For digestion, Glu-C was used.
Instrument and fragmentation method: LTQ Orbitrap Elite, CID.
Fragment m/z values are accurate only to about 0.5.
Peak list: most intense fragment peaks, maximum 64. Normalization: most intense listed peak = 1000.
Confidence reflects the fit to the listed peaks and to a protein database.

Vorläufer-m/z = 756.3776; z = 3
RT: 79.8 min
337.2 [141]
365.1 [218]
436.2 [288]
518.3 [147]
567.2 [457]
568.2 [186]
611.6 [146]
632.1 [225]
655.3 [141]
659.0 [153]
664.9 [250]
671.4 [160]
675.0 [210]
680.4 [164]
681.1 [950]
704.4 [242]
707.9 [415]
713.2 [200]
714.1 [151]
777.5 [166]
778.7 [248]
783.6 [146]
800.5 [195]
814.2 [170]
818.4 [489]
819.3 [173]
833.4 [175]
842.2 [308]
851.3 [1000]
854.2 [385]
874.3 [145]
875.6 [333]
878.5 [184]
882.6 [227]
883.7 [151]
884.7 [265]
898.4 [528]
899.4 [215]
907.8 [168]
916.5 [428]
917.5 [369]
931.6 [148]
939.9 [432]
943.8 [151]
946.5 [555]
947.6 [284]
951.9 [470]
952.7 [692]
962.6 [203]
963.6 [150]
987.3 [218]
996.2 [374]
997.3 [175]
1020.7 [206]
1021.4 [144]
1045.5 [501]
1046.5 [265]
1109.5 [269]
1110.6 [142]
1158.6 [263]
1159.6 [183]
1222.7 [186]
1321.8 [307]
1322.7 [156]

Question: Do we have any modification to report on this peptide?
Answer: No, none.

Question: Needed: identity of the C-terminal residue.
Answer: Glutamate (E).

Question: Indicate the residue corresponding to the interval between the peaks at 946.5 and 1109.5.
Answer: They sit 163.0 apart, and that matches tyrosine (Y) (residue mass 163.1).

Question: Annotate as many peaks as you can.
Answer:
y4	518.3
y6	704.4
y7	818.4
y8	946.5
y9	1109.5
y10	1222.7
y14(2+)	851.3
y15(2+)	916.5
y16(2+)	951.9
y17(2+)	1020.7
y17(3+)	681.1
b4	365.1
b5	436.2
b6	567.2
b9	898.4
b10	1045.5
b11	1158.6
b16(2+)	875.6
b17(2+)	939.9
b18(2+)	996.2
a4	337.2
y15(3+) or y10(2+)	611.6
b6 13C	568.2
y7 13C	819.3
b9 13C	899.4
y8 13C	947.6
b10 13C	1046.5
y9 13C	1110.6
b11 13C	1159.6

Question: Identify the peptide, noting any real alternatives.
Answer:
- AGVHAMPSFFLYKNGEKIEE, 99%

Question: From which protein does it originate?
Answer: Thioredoxin-1 (trx1, O14463), residues 67 to 86.

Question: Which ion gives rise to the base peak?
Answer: Assignment for m/z 851.3: y14(2+), i.e. the last 14 residues (PSFFLYKNGEKIEE), charge 2+.

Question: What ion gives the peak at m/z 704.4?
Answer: m/z 704.4: y6, the last 6 residues (GEKIEE), charge 1+.